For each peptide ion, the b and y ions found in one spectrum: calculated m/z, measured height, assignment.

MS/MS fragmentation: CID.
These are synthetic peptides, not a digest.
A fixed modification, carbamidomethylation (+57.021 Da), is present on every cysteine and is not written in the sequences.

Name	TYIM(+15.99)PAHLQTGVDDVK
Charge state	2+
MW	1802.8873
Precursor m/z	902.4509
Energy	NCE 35
|Mass|Abundance|ion|
|:-:|:-:|:-:|
|265.118|4|b2|
|361.208|7|y3|
|378.202|9|b3|
|431.219|1|y8++|
|472.239|1|b8++|
|476.235|7|y4|
|525.238|13|b4|
|536.268|1|b9++|
|556.291|4|y10++|
|575.304|2|y5|
|586.792|1|b10++|
|591.809|1|y11++|
|615.303|1|b11++|
|622.291|1|b5|
|632.325|9|y6|
|640.336|28|y12++|
|664.837|2|b12++|
|693.328|3|b6|
|713.853|34|y13++|
|722.350|2|b13++|
|733.373|15|y7|
|770.395|23|y14++|
|779.864|8|b14++|
|829.398|4|b15++|
|830.387|11|b7|
|851.927|4|y15++|
|861.431|29|y8|
|943.471|9|b8|
|974.515|22|y9|
|1071.529|11|b9|
|1111.574|25|y10|
|1172.577|4|b10|
|1182.611|7|y11|
|1229.598|1|b11|
|1279.664|100|y12|
|1328.667|7|b12|
|1426.699|7|y13|
|1443.694|9|b13|
|1539.784|2|y14|
|1558.721|31|b14|
|1657.789|5|b15|

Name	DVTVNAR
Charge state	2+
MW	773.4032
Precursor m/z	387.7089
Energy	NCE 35
|Mass|Abundance|ion|
|:-:|:-:|:-:|
|175.119|1|y1|
|215.103|35|b2|
|246.156|1|y2|
|280.661|6|y5++|
|316.150|10|b3|
|330.195|1|y6++|
|360.199|12|y3|
|415.219|4|b4|
|459.267|13|y4|
|529.262|1|b5|
|560.315|100|y5|
|600.299|1|b6|

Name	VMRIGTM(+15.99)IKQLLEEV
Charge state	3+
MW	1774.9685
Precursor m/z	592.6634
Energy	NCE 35
|Mass|Abundance|ion|
|:-:|:-:|:-:|
|231.116|1|b2|
|247.129|5|y2|
|279.165|1|b5++|
|376.171|4|y3|
|387.217|1|b3|
|403.207|4|b7++|
|429.750|1|y7++|
|459.749|10|b8++|
|486.292|3|y8++|
|489.255|7|y4|
|500.301|4|b4|
|523.796|5|b9++|
|557.323|8|b5|
|559.810|5|y9++|
|602.340|1|y5|
|610.334|1|y10++|
|638.844|1|y11++|
|644.367|24|b11++|
|658.370|2|b6|
|695.387|1|y12++|
|700.909|40|b12++|
|730.398|3|y6|
|765.431|73|b13++|
|773.437|9|y13++|
|805.406|2|b7|
|829.952|100|b14++|
|858.493|2|y7|
|918.490|5|b8|
|971.577|2|y8|

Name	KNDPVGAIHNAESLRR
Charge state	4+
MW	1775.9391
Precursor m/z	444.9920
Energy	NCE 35
|Mass|Abundance|ion|
|:-:|:-:|:-:|
|148.773|1|y3+++|
|166.114|1|y2++|
|175.119|6|y1|
|228.116|1|b4++|
|243.145|2|b2|
|244.477|1|y6+++|
|266.172|13|y4++|
|277.650|2|b5++|
|282.491|1|y7+++|
|306.161|1|b6++|
|311.503|1|b9+++|
|328.177|25|y8+++|
|330.693|3|y5++|
|331.220|2|y2|
|358.172|12|b3|
|365.872|16|y9+++|
|366.212|16|y6++|
|389.551|8|y10+++|
|398.222|5|b8++|
|408.558|22|y11+++|
|416.211|12|b12+++|
|423.233|28|y7++|
|441.581|1|y12+++|
|444.304|1|y3|
|445.221|1|b13+++|
|455.225|8|b4|
|466.751|4|b9++|
|473.932|77|y13+++|
|491.762|40|y8++|
|512.274|13|y14+++|
|523.773|3|b10++|
|531.336|5|y4|
|534.950|6|b15+++|
|548.305|12|y9++|
|550.289|26|y15+++|
|554.293|7|b5|
|583.823|11|y10++|
|611.315|7|b6|
|612.334|100|y11++|
|623.812|4|b12++|
|660.379|2|y5|
|661.868|7|y12++|
|667.328|2|b13++|
|682.352|10|b7|
|710.394|29|y13++|
|731.416|1|y6|
|795.436|3|b8|
|845.459|1|y7|
|932.495|1|b9|
|1046.538|1|b10|
|1246.617|1|b12|

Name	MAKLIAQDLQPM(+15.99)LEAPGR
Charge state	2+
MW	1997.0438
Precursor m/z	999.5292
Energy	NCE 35
|Mass|Abundance|ion|
|:-:|:-:|:-:|
|329.193|10|y3|
|331.180|1|b3|
|400.230|13|y4|
|444.264|8|b4|
|529.273|7|y5|
|557.348|12|b5|
|564.298|1|y10++|
|628.385|11|b6|
|642.357|5|y6|
|678.854|1|b12++|
|685.840|1|y12++|
|721.359|1|y13++|
|735.396|1|b13++|
|756.444|8|b7|
|777.901|1|y14++|
|789.392|2|y7|
|834.443|1|y15++|
|835.436|2|b15++|
|871.471|19|b8|
|883.963|1|b16++|
|886.445|100|y8|
|898.490|11|y16++|
|912.473|1|b17++|
|984.555|14|b9|
|1014.504|14|y9|
|1112.613|65|b10|
|1127.588|22|y10|
|1209.666|1|b11|
|1242.615|17|y11|
|1356.701|3|b12|
|1370.673|14|y12|
|1441.710|30|y13|
|1469.786|4|b13|
|1554.794|10|y14|
|1598.828|14|b14|
|1667.879|5|y15|
|1669.865|19|b15|
|1766.918|1|b16|
|1795.974|1|y16|
|1823.939|1|b17|
|1867.011|1|y17|

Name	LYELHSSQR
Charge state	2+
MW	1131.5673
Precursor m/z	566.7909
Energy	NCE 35
|Mass|Abundance|ion|
|:-:|:-:|:-:|
|175.119|5|y1|
|239.124|1|y4++|
|277.155|29|b2|
|303.178|3|y2|
|307.654|12|y5++|
|364.196|10|y6++|
|372.190|2|b6++|
|390.210|18|y3|
|406.197|41|b3|
|415.706|1|b7++|
|428.717|29|y7++|
|477.242|80|y4|
|479.735|1|b8++|
|510.249|36|y8++|
|519.281|17|b4|
|614.300|100|y5|
|656.340|33|b5|
|727.385|49|y6|
|743.372|11|b6|
|830.404|3|b7|
|856.427|45|y7|
|958.463|8|b8|
|1019.490|4|y8|

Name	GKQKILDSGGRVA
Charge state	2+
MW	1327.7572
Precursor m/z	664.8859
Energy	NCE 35
|Mass|Abundance|ion|
|:-:|:-:|:-:|
|186.124|1|b2|
|314.182|11|b3|
|331.167|1|y7++|
|345.224|2|y3|
|392.240|2|b7++|
|402.246|4|y4|
|435.756|1|b8++|
|442.277|9|b4|
|459.267|9|y5|
|464.267|4|b9++|
|508.298|6|y10++|
|546.299|100|y6|
|555.361|17|b5|
|570.828|25|b11++|
|572.328|18|y11++|
|620.362|46|b12++|
|636.375|7|y12++|
|668.445|1|b6|
|774.410|65|y8|
|783.472|58|b7|
|870.504|6|b8|
|887.495|48|y9|
|927.526|3|b9|
|984.547|1|b10|
|1015.589|27|y10|
|1140.648|2|b11|
|1143.648|2|y11|

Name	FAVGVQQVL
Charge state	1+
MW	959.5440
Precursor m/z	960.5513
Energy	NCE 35
|Mass|Abundance|ion|
|:-:|:-:|:-:|
|318.181|1|b3|
|359.229|2|y3|
|375.203|2|b4|
|474.271|6|b5|
|487.287|8|y4|
|586.356|2|y5|
|602.330|18|b6|
|643.377|5|y6|
|730.388|47|b7|
|742.446|23|y7|
|813.483|2|y8|
|829.457|100|b8|